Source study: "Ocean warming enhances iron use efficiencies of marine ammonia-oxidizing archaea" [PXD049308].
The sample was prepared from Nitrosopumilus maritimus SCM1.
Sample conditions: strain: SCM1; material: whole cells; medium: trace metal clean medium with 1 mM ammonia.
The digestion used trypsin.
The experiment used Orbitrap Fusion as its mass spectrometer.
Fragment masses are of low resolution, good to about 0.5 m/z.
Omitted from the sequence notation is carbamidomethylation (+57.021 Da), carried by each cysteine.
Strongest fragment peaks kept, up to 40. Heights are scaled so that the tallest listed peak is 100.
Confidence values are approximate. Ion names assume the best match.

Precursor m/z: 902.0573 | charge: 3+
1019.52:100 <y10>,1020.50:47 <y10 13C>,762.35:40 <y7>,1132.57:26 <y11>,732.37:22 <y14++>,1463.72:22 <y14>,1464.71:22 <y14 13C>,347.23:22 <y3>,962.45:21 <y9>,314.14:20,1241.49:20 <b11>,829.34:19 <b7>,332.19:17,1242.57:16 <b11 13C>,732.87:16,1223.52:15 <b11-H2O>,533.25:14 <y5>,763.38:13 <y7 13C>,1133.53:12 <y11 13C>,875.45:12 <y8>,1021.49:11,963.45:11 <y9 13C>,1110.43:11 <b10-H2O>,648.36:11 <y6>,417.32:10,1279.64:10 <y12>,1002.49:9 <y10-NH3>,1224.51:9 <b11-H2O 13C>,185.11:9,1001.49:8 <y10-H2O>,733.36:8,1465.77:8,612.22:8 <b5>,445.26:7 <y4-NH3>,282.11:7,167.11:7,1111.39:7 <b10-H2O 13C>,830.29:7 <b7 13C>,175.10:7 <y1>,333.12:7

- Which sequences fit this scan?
  - FADYDGCPDSIPSFIGSLNDADGDR, 99%

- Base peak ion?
  m/z: 1019.52 | Ion: y10 | Description: the last 10 residues (GSLNDADGDR), charge 1+

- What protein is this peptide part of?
  AAA ATPase containing von Willebrand factor type A (VWA) domain (Nmar_1528, A9A4X0), residues 230 to 254.